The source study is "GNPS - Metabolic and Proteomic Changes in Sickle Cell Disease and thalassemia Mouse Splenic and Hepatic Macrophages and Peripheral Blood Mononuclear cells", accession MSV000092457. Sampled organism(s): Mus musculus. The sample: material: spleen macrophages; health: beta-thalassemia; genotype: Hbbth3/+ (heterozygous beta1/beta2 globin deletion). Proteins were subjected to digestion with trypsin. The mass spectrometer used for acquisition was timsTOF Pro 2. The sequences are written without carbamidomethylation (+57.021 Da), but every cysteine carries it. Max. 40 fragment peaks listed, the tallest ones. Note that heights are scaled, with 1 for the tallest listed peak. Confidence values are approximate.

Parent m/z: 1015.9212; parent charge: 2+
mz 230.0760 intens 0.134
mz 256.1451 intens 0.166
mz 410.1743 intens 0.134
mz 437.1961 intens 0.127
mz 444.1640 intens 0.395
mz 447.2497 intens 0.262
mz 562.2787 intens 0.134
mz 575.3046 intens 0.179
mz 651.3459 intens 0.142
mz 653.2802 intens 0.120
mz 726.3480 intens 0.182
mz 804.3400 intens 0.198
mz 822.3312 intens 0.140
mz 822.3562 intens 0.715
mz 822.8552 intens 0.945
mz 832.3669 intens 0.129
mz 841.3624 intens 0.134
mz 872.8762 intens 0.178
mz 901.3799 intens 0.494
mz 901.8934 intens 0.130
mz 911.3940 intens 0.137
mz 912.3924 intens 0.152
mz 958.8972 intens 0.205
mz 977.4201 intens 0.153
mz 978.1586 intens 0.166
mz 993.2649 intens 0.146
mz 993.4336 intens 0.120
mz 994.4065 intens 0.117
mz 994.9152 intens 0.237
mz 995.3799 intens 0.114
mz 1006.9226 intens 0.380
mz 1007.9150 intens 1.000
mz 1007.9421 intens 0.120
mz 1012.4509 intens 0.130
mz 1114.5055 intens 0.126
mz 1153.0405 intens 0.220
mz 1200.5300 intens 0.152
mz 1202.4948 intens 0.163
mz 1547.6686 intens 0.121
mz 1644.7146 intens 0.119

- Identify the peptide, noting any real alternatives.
  NDGTPWCSTTADYDKDGK (0.99)

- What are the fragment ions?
  822.8552,y14++ 13C
822.3562,y14++
901.3799,y16++
444.1640,internal-PWC
1006.9226,precursor-H2O++
447.2497,y4
958.8972,y17++
872.8762,y15++
912.3924,y8 13C
1200.5300,y11
911.3940,y8
230.0760,b2
562.2787,y5
1012.4509,y9

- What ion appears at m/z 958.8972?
  m/z 958.8972: y17++, the last 17 residues (DGTPWCSTTADYDKDGK), charge 2+.

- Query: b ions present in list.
  b2.

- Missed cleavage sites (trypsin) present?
  Yes, 1: after K15.

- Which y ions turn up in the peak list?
  y4, y5, y8, y9, y11, y14, y15, y16 and y17.